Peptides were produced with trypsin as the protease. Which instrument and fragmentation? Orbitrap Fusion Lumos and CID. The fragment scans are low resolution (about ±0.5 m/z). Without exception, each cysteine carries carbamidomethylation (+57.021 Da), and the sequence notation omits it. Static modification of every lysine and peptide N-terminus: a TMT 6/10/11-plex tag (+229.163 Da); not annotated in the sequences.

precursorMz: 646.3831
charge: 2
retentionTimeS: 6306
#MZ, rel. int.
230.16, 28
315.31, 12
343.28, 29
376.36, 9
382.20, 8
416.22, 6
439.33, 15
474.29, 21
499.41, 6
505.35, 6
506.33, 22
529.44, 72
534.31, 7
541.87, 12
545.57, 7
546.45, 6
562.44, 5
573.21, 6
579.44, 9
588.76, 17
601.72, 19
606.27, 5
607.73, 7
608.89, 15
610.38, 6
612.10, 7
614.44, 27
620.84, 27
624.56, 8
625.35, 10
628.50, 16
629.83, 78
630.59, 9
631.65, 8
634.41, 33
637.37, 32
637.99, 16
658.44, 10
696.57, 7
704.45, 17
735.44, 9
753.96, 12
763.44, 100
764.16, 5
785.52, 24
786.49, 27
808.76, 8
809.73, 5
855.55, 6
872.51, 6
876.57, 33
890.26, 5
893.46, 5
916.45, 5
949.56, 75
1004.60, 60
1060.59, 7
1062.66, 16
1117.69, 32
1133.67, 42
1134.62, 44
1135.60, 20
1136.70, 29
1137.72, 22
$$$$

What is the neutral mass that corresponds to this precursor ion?
Take the m/z, subtract 1.00728, multiply what remains by 2, and you get 1290.752 Da.

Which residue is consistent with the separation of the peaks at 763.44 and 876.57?
With a residue mass of 113.08, leucine or isoleucine (L/I) matches the gap of 113.13.

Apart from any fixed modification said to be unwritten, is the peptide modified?
The answer is no.

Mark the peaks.
416.22,y3 +QIR
529.44,y4 +L
658.44,y5 +E
786.49,y6 +Q
949.56,y7 +Y
343.28,b1 +L
506.33,b2 +Y
634.41,b3 +Q
763.44,b4 +E
876.57,b5 +L
1004.60,b6 +Q
1117.69,b7 +I
315.31,a1
735.44,a4
637.37,p-18^2

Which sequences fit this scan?
LYQELQIR - 99%

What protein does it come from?
Apoptosis-stimulating of p53 protein 1 (PPP1R13B, Q96KQ4), residues 271 to 278.

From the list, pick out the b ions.
b1, b2, b3, b4, b5, b6 and b7.

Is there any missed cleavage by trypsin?
None.